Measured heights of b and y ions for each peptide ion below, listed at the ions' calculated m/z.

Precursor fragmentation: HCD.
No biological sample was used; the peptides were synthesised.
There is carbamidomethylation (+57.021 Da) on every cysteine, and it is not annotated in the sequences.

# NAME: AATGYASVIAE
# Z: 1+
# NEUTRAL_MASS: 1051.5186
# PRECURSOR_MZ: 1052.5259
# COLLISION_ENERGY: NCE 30
m/z intensità assegnazione
301.151 2500 b_4
464.214 9999 b_5
535.251 8193 b_6
622.283 5136 b_7
721.352 3889 b_8
834.436 2639 b_9
END

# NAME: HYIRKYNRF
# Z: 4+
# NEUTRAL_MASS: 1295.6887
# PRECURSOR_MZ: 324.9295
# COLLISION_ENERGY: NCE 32
m/z intensità assegnazione
166.086 1999 y_1
285.661 8398 b_4++
301.130 7597 b_2
322.187 9999 y_2
332.863 800 y_7+++
349.708 3601 b_5++
414.214 900 b_3
431.240 1999 b_6++
436.230 8700 y_3
442.248 1600 y_6++
488.262 700 b_7++
498.791 6098 y_7++
570.315 1000 b_4
580.322 700 y_8++
599.294 3200 y_4
727.389 1500 y_5
END

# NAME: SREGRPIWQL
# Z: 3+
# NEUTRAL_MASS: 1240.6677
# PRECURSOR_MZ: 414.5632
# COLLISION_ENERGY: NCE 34
m/z intensità assegnazione
132.102 6469 y_1
244.140 1030 b_2
293.656 1617 b_5++
342.183 1617 b_6++
373.183 735 b_3
398.725 8085 b_7++
430.204 294 b_4
491.764 9999 b_8++
555.794 3823 b_9++
586.306 588 b_5
796.442 588 b_7
END

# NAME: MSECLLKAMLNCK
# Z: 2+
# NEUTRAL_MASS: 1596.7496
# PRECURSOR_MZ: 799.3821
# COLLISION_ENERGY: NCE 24
m/z intensità assegnazione
147.113 1548 y_1
307.143 5239 y_2
421.186 4167 y_3
508.153 952 b_4
534.270 4404 y_4
621.237 1666 b_5
625.825 5000 y_10++
665.311 3691 y_5
690.346 3332 y_11++
733.862 1786 y_12++
734.321 6904 b_6
736.348 9999 y_6
864.443 6786 y_7
933.453 2856 b_8
977.527 6547 y_8
1064.494 2739 b_9
1090.611 1428 y_9
1177.578 5117 b_10
1291.621 1310 b_11
END

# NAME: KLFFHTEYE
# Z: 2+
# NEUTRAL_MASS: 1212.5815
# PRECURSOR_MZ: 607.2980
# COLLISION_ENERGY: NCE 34
m/z intensità assegnazione
148.060 8003 y_1
242.186 2001 b_2
311.124 9999 y_2
337.195 1500 b_5++
387.719 1750 b_6++
389.255 1250 b_3
452.240 4001 b_7++
533.771 1250 b_8++
536.323 1000 b_4
541.214 250 y_4
673.382 2251 b_5
678.273 3251 y_5
774.430 750 b_6
825.341 2251 y_6
903.472 2001 b_7
1066.536 250 b_8
1085.494 1250 y_8
END

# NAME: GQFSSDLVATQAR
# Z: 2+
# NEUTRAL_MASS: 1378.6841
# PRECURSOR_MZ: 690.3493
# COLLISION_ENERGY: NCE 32
m/z intensità assegnazione
175.119 1100 y_1
186.087 9999 b_2
246.156 800 y_2
333.156 1600 b_3
374.215 1000 y_3
420.188 400 b_4
475.262 2700 y_4
546.299 7797 y_5
622.247 100 b_6
645.368 5497 y_6
735.331 200 b_7
758.452 3300 y_7
873.479 2600 y_8
960.511 3798 y_9
1047.543 5497 y_10
1194.611 3999 y_11
END

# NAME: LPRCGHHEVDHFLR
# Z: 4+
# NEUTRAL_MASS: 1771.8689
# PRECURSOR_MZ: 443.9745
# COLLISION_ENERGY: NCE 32
m/z intensità assegnazione
175.119 6498 y_1
211.144 600 b_2
286.669 3000 y_4++
288.203 6098 y_2
344.182 700 y_5++
351.514 3401 y_8+++
361.182 900 b_6++
393.716 700 y_6++
416.207 2500 y_10+++
429.711 2199 b_7++
435.271 9999 y_3
446.876 600 b_11+++
458.238 900 y_7++
494.233 3200 b_8++
521.585 700 y_12+++
526.767 3401 y_8++
527.276 2600 b_4
543.767 1300 b_9++
553.936 6601 y_13+++
572.330 3899 y_4
584.297 900 b_5
601.280 7699 b_10++
669.810 1300 b_11++
687.357 2099 y_5
721.356 3999 b_6
786.426 2900 y_6
915.468 2099 y_7
END

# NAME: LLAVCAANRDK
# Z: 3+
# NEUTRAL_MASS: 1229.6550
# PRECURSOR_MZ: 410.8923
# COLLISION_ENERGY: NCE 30
m/z intensità assegnazione
147.113 900 y_1
227.175 2099 b_2
262.140 300 y_2
298.213 300 b_3
337.683 200 y_6++
417.698 8398 y_7++
467.232 3899 y_8++
502.751 5898 y_9++
532.284 1500 y_4
559.293 2400 y_10++
603.321 4499 y_5
674.358 6801 y_6
834.389 9999 y_7
933.457 1000 y_8
1004.494 300 y_9
END

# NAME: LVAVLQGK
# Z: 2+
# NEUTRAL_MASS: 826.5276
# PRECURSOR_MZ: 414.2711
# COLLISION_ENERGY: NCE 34
m/z intensità assegnazione
147.113 500 y_1
204.134 3999 y_2
213.160 5000 b_2
284.197 3000 b_3
332.193 4599 y_3
383.265 300 b_4
445.277 6498 y_4
544.345 2400 y_5
615.382 9999 y_6
714.451 1500 y_7
END

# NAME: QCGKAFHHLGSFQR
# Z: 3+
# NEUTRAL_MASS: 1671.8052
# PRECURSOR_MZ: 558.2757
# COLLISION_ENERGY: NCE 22
m/z intensità assegnazione
422.725 9999 y_7++
540.264 6664 b_9++
594.299 9999 y_5
692.865 6664 y_12++
707.383 6664 y_6
END

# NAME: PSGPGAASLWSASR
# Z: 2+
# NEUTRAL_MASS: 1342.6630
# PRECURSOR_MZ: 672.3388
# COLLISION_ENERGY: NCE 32
m/z intensità assegnazione
175.119 700 y_1
185.092 1899 b_2
242.114 1899 b_3
262.151 500 y_2
333.188 700 y_3
339.166 200 b_4
396.188 500 b_5
420.220 2400 y_4
439.230 1300 y_8++
467.225 1300 b_6
538.262 800 b_7
551.786 4899 y_11++
580.296 2300 y_12++
606.299 4499 y_5
623.812 400 y_13++
625.294 200 b_8
719.383 2400 y_6
738.378 200 b_9
806.416 7499 y_7
877.453 9999 y_8
948.490 2700 y_9
1005.511 3899 y_10
1102.564 4299 y_11
1159.585 4699 y_12
1246.617 4799 y_13
END

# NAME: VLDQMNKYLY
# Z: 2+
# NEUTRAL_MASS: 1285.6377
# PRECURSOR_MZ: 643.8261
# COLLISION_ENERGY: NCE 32
m/z intensità assegnazione
182.081 9999 y_1
213.160 6298 b_2
295.165 3100 y_2
328.187 1899 b_3
415.215 300 b_7++
456.245 1500 b_4
458.229 200 y_3
586.324 1500 y_4
587.286 1600 b_5
700.366 1800 y_5
701.329 1800 b_6
829.424 3200 b_7
831.407 1400 y_6
959.466 700 y_7
992.487 8598 b_8
1074.492 2800 y_8
1105.571 1800 b_9
1187.577 500 y_9
END

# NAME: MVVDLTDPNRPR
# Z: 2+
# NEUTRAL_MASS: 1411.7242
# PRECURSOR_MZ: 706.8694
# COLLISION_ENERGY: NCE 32
m/z intensità assegnazione
175.119 532 y_1
231.116 3511 b_2
272.172 1383 y_2
330.185 638 b_3
377.701 213 y_6++
428.225 213 y_7++
445.212 1809 b_4
484.767 4361 y_8++
542.281 426 y_9++
558.296 638 b_5
591.815 1170 y_10++
639.369 9999 y_5
641.349 532 y_11++
659.343 213 b_6
754.395 319 y_6
774.370 1170 b_7
855.443 532 y_7
968.527 319 y_8
1083.554 532 y_9
1141.567 426 b_10
1182.623 319 y_10
END